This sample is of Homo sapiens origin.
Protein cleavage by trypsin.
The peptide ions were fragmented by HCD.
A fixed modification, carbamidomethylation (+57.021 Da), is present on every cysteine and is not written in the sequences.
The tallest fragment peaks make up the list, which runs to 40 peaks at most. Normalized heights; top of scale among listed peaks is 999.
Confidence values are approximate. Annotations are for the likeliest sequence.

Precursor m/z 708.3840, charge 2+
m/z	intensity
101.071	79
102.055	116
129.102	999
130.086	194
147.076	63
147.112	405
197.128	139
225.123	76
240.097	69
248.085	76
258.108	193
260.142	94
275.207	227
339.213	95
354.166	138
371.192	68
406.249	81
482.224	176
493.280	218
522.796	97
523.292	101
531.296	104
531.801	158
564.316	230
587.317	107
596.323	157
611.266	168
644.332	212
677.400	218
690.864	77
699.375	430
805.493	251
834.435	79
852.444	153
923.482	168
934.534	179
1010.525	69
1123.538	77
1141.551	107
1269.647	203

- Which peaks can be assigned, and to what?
    147.112 y1+
  275.207 y2+
  406.249 y3+
  493.280 y4+
  564.316 y5+
  677.400 y6+
  805.493 y7+
  934.534 y8+
  531.801 y9++
  596.323 y10++
  225.123 b2+
  354.166 b3+
  482.224 b4+
  611.266 b5+
  852.444 b7+
  923.482 b8+
  1141.551 b10+
  1269.647 b11+
  129.102 y1-H2O+
  130.086 y1-NH3+
  522.796 y9-H2O++
  523.292 y9-NH3++
  587.317 y10-H2O++
  834.435 b7-H2O+
  1123.538 b10-H2O+
  197.128 a2+
  699.375 precursor-H2O++
  240.097 internal-EQ-H2O
  258.108 internal-EQ
  260.142 internal-MK
  371.192 internal-IEQ
  101.071 immonium Q
  102.055 immonium E

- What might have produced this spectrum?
  (pyro)-QIEQEKLASMKK
Conf.: 0.99

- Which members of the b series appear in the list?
  b2, b3, b4, b5, b7, b8, b10 and b11.

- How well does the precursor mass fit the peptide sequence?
  Calculated m/z: 708.3818; error: +3.1 ppm.

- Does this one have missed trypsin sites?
  Missed sites: 2, after K6 and K11.

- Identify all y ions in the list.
  y1, y2, y3, y4, y5, y6, y7, y8, y9 and y10.